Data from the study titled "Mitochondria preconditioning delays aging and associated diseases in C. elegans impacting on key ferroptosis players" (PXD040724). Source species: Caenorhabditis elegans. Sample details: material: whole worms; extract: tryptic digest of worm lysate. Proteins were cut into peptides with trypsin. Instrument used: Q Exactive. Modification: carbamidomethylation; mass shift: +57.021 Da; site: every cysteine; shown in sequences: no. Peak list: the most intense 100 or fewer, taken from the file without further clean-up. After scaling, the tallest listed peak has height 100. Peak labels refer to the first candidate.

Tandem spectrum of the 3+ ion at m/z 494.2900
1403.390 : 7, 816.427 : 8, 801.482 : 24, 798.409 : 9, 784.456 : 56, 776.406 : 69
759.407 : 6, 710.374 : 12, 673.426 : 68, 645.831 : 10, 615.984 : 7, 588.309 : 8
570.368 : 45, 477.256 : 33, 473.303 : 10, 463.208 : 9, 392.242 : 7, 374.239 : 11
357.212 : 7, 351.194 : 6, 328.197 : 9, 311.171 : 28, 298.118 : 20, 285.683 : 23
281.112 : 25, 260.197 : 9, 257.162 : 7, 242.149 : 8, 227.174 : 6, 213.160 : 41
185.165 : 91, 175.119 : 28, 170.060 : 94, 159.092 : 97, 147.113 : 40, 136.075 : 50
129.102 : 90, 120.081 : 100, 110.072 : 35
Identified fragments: 129.102: y1-18, 570.368: y5, 147.113: y1, 285.683: y5(2+), 374.239: y3, 473.303: y4, 798.409: b8, 260.197: y2, 357.212: y3-17
Proposed sequence: AAQKNGIDLPVNIK
Chance of being right: 0.90
Mods: none; Molecular formula: C65H113N19O20; Theoretical neutral mass: 1479.8409 Da; Backbone bonds with an ion: 6 of 13; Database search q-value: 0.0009; Neutral mass: 1479.848 Da; Stretches of unproven order: A1-D8